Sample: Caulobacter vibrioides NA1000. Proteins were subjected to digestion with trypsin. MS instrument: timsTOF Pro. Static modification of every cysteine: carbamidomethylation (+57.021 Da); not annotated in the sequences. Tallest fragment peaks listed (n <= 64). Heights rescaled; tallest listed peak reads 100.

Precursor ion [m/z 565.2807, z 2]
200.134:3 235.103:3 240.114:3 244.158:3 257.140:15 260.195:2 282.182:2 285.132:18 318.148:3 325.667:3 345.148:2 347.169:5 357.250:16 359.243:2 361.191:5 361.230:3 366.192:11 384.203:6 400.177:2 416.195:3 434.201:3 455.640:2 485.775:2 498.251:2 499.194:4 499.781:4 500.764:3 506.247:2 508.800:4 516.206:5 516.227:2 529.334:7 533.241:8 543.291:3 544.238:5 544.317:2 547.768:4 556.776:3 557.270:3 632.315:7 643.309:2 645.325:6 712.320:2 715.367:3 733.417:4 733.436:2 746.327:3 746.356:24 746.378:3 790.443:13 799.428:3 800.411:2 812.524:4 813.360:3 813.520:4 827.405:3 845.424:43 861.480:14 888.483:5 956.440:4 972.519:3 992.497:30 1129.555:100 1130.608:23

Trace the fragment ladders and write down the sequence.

The precursor at m/z 565.2807, charge 2+, has a neutral mass of 1128.547 Da.

Start at 19.018 (water plus a proton) and follow the y series from the C-terminus:
y ion 347.169: +328.151 = unidentified residues
y ion 533.241: +186.072 = W
y ion 632.315: +99.074 = V
y ion 746.356: +114.041 = N
y ion 845.424: +99.068 = V
y ion 992.497: +147.073 = F
Beyond the last y ion, up to the whole peptide (MH+): 137.06 = H

b ions, from the N-terminus, starting at a proton (1.007):
b2 285.132: +284.125 = a gap that may be F + H (this step gives no order)
b3 384.203: +99.071 = V
b4 498.251: +114.048 = N

Putting the steps together: HFVNVW[328.151 Da]. This is not a full sequence.

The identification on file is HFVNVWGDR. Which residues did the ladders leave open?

328.151 Da is GDR, whose residues add up to 328.150.
Total: 1128.546 Da calculated, 1128.547 Da from the precursor.

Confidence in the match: confident
Peaks accounted for: a2 257.14, b2 285.13, y3 347.17, b3-H2O 366.19, b3 384.20, b4 498.25, y4-NH3 516.23, y4 533.24, parent-NH3²⁺ 556.78, y5 632.32, y6 746.36, y7-H2O 827.41, y7 845.42, y8 992.50, parent 1129.56